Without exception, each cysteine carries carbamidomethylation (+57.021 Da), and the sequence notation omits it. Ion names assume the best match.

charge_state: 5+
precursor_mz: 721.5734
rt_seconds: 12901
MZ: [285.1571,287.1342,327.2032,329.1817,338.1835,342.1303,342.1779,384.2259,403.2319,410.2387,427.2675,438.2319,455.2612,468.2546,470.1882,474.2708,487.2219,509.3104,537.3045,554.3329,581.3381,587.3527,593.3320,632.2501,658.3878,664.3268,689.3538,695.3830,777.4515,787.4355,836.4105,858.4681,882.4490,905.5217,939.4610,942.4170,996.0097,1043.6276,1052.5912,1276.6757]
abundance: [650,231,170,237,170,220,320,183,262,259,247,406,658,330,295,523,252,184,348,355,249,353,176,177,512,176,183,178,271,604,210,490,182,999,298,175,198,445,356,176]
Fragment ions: y4 = 468.2546, y5 = 581.3381, y8 = 905.5217, y9 = 1052.5912, y11 = 1276.6757, y12^2 = 695.3830, y15^2 = 882.4490, y16^2 = 939.4610, y17^2 = 996.0097, b4 = 342.1779, b5 = 455.2612, b6 = 554.3329, b5-NH3 = 438.2319, b6-NH3 = 537.3045, a5 = 427.2675, int GNI = 285.1571, int NIV = 327.2032, int TQV = 329.1817, int LSH = 338.1835, int VGNI = 384.2259
Rank 1: AVGNIVTGTDEQTQVVLNCDVLSHFPNLLSHPK at M+1
Match probability: 90%
Mods: only the fixed ones
Matched intensity: 53%
Source protein: Importin subunit alpha-4 (KPNA3, O00505)
Location: 307-339
Protein's organism: Homo sapiens
Measured neutral mass: 3602.831 Da (M+1 peak)
Stretches of unproven order: A1-N4, T7-V16, C19-V21, S23-H24, P26-L28, S30-K33

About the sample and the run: The origin of the sample is Homo sapiens. Sample details: material: cell line; strain: OVCAR5. Proteins were proteolysed with trypsin. For these spectra the fragmentation method was HCD.